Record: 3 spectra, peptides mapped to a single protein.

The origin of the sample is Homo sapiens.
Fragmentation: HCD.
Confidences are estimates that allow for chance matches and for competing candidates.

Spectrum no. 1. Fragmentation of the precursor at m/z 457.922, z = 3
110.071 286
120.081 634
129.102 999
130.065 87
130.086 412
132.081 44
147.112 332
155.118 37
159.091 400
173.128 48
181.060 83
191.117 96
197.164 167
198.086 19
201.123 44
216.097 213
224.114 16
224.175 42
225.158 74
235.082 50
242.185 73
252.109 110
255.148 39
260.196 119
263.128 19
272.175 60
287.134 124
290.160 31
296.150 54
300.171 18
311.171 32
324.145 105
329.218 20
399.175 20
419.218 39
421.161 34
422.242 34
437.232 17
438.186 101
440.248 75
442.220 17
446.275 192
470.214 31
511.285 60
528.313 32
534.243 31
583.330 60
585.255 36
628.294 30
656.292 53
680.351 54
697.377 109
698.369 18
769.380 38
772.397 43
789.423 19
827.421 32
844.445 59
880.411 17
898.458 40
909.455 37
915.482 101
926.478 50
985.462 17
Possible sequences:
1. KLSQAFNHWLK: 99%
Assigned peaks: 110.071 -> imm. H, 120.081 -> imm. F, 129.102 -> y1-H2O, 130.086 -> y1-NH3, 147.112 -> y1, 159.091 -> imm. W, 173.128 -> int LS-CO, 198.086 -> int SQ-H2O, 201.123 -> int LS, 216.097 -> int SQ, 224.114 -> int NH-CO, 224.175 -> b2-H2O, 225.158 -> b2-NH3, 242.185 -> b2, 252.109 -> int NH, 260.196 -> y2, 272.175 -> int WL-CO, 287.134 -> int SQA, 296.150 -> int HW-CO, 300.171 -> int WL, 324.145 -> int HW, 329.218 -> b3, 399.175 -> int FNH, 437.232 -> int HWL, 438.186 -> int NHW, 440.248 -> b4-NH3, 446.275 -> y3, 470.214 -> int AFNH, 511.285 -> b5-NH3, 528.313 -> b5, 583.330 -> y4, 585.255 -> int FNHW, 680.351 -> y5-NH3, 697.377 -> y5, 772.397 -> b7-NH3, 789.423 -> b7, 827.421 -> y6-NH3, 844.445 -> y6, 898.458 -> y7-NH3, 909.455 -> b8-NH3, 915.482 -> y7, 926.478 -> b8

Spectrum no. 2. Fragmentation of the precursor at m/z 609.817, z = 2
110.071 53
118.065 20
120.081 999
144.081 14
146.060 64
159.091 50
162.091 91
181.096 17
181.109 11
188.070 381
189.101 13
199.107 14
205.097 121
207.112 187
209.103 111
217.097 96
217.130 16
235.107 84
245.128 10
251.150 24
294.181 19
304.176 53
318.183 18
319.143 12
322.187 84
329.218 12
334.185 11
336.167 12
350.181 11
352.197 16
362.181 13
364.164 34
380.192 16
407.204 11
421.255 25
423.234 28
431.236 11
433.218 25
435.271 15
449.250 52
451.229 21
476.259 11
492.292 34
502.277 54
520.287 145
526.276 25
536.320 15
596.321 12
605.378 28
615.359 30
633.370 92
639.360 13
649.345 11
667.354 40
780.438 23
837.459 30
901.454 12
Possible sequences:
1. FSFPTIHAIW: 99%
Assigned peaks: 110.071 -> imm. H, 120.081 -> imm. F, 159.091 -> imm. W, 181.096 -> int PT-H2O, 181.109 -> int HA-CO, 199.107 -> int PT, 205.097 -> y1, 207.112 -> a2, 209.103 -> int HA, 217.097 -> b2-H2O, 235.107 -> b2, 245.128 -> int FP, 251.150 -> int IH, 318.183 -> y2, 322.187 -> int IHA, 334.185 -> int TIH-H2O, 352.197 -> int TIH, 364.164 -> b3-H2O, 423.234 -> int TIHA, 435.271 -> int IHAI, 449.250 -> int PTIH, 451.229 -> b8 2+, 520.287 -> int PTIHA, 526.276 -> y4, 633.370 -> int PTIHAI, 639.360 -> y5, 837.459 -> y7, 901.454 -> b8

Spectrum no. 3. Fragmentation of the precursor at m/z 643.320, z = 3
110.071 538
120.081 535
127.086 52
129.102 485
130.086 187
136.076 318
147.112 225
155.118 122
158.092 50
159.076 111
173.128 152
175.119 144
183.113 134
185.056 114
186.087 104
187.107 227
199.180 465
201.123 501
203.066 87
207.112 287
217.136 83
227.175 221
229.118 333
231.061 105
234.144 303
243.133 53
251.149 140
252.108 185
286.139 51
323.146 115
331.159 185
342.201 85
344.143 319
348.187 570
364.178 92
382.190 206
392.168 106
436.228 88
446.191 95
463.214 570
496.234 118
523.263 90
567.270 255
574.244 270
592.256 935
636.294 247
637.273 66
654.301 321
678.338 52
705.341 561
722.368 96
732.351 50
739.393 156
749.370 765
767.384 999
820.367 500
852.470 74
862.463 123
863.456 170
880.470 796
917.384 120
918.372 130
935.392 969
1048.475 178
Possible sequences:
1. MLHNASLLIDDIEDNSK: 99%
Assigned peaks: 110.071 -> imm. H, 129.102 -> y1-H2O, 130.086 -> y1-NH3, 147.112 -> y1, 158.092 -> int NA-CO, 159.076 -> int AS, 173.128 -> int SL-CO, 183.113 -> int SL-H2O, 186.087 -> int NA, 199.180 -> int LL-CO, 201.123 -> int SL, 203.066 -> int DD-CO, 217.136 -> a2, 227.175 -> int LL, 229.118 -> int ID, 231.061 -> int DD, 234.144 -> y2, 243.133 -> int IE, 251.149 -> int LH, 252.108 -> int HN, 323.146 -> int HNA, 331.159 -> y3-NH3, 342.201 -> int LID, 344.143 -> int IDD, 348.187 -> y3, 364.178 -> b3-H2O, 382.190 -> b3, 436.228 -> int LHNA, 446.191 -> y4-NH3, 463.214 -> y4, 496.234 -> b4, 567.270 -> b5, 574.244 -> y5-H2O, 592.256 -> y5, 636.294 -> b6-H2O, 637.273 -> b6-NH3, 654.301 -> b6, 705.341 -> y6, 739.393 -> a7, 749.370 -> b7-H2O, 767.384 -> b7, 820.367 -> y7, 852.470 -> a8, 862.463 -> b8-H2O, 880.470 -> b8, 917.384 -> y8-H2O, 918.372 -> y8-NH3, 935.392 -> y8, 1048.475 -> y9

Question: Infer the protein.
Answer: Geranylgeranyl pyrophosphate synthase (GGPS1, O95749).

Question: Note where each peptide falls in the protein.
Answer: KLSQAFNHWLK (30-40), MLHNASLLIDDIEDNSK (55-71), FSFPTIHAIW (213-222).

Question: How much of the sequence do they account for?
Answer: The sequence coverage is 38 of 300 residues, equal to 13%.